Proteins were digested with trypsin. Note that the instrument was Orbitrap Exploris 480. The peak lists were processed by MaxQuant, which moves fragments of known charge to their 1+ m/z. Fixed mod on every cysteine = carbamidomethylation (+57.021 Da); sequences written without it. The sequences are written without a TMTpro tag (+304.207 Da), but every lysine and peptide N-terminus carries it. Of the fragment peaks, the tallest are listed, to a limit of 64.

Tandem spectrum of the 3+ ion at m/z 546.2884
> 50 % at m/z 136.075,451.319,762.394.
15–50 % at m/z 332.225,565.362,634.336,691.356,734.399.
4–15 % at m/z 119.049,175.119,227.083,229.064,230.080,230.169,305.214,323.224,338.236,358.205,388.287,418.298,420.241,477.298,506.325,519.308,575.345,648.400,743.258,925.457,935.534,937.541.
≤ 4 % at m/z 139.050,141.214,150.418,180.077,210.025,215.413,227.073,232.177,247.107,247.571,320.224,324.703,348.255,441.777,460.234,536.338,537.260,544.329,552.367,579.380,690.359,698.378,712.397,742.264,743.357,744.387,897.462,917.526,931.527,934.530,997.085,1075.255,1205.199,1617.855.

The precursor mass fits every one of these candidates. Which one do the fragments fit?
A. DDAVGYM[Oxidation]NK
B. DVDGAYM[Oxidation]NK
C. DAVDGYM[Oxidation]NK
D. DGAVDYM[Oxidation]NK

Pick B, DVDGAYM[Oxidation]NK.

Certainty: high
Fragment annotation: 136.075 [immonium Y]; 305.214 [tag ion]; 420.241 [b1]; 451.319 [y1]; 519.308 [b2]; 565.362 [y2]; 634.336 [b3]; 648.400 [y3-CH4SO]; 691.356 [b4]; 712.397 [y3]; 734.399 [a5]; 744.387 [b5-H2O]; 762.394 [b5]; 897.462 [a6]; 925.457 [b6]